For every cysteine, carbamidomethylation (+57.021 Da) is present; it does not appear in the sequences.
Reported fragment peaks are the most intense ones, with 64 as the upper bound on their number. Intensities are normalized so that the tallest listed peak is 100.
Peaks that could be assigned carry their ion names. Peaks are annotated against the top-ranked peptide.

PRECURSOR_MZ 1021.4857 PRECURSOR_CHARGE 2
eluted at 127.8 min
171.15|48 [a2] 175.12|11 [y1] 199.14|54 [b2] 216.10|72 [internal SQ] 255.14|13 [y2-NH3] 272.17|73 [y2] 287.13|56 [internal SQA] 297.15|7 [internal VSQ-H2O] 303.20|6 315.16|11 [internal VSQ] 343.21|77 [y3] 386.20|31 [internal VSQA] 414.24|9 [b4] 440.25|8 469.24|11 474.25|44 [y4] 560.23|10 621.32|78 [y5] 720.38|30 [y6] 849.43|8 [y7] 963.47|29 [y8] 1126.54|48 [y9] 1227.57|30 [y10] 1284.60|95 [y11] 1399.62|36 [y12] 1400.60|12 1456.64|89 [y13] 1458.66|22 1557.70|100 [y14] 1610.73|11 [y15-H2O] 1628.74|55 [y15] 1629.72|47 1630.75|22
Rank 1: VVSQATGDGTYNEVFMAPR
ID confidence: 99%
Alternative assignments: none
Modifications: none | Elemental formula: C88H136N24O30S | Calculated monoisotopic mass: 2040.9575 Da | Mass error: -0.3 ppm | Explained intensity: 89% | Backbone bonds with an ion: 16 of 18 | Stretches of unproven order: S3-Q4

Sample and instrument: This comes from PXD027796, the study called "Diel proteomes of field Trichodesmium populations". Experimental condition: organism: Trichodesmium; material: colonies of mixed morphology; setting: open ocean surface, subtropical Atlantic; extract: SDS protein extract, tryptic digest. The protein sample was treated with trypsin for digestion. The instrument in this experiment was Q Exactive HF.